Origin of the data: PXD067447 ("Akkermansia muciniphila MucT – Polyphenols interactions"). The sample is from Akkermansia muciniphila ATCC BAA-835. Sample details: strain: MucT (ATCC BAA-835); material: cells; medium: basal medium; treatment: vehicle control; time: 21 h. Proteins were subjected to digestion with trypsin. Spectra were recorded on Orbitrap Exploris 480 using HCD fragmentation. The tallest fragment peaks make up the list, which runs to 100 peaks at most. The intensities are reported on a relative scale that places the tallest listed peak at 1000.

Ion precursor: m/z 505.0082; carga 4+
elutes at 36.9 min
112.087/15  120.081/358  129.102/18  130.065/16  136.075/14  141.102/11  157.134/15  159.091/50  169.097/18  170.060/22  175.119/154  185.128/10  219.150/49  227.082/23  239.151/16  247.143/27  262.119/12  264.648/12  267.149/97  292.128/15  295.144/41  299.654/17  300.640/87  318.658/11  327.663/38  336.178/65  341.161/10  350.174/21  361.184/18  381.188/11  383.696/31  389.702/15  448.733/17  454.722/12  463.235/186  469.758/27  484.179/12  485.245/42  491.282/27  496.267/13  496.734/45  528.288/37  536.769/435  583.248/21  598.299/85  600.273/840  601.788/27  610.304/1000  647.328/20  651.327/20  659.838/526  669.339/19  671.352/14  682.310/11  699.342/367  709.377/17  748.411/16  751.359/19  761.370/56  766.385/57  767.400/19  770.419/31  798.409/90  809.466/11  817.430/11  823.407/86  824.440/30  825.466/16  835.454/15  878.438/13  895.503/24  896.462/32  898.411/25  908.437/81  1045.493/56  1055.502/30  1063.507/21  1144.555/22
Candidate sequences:
  VRDNDVVFFFNFRADR, probability 0.99
Source protein: 2,3-bisphosphoglycerate-independent phosphoglycerate mutase (gpmI, B2UMU5) | Taxon: Akkermansia muciniphila | Observed mass: 2016.004 Da
Annotation: 112.09 immonium R-NH3, 120.08 b2-NH3 2+, 175.12 y1, 219.15 int VF-CO, 239.15 b2-NH3, 247.14 int VF, 262.12 int FN, 267.15 int FF-CO, 292.13 b5-NH3 2+, 295.14 int FF, 300.64 b5 2+, 350.17 b6 2+, 361.18 y3, 381.19 y6-NH3 2+, 389.70 y6 2+, 454.72 y7-NH3 2+, 463.24 y7 2+, 485.25 b4, 536.77 y8 2+, 583.25 b5-NH3, 600.27 b5, 601.79 y9-NH3 2+, 610.30 y9 2+, 647.33 y5-NH3, 651.33 y10-NH3 2+, 659.84 y10 2+, 682.31 b6-NH3, 699.34 b6, 709.38 y11 2+, 761.37 y6-NH3, 770.42 a7, 798.41 b7, 908.44 y7-NH3, 1055.50 y8-NH3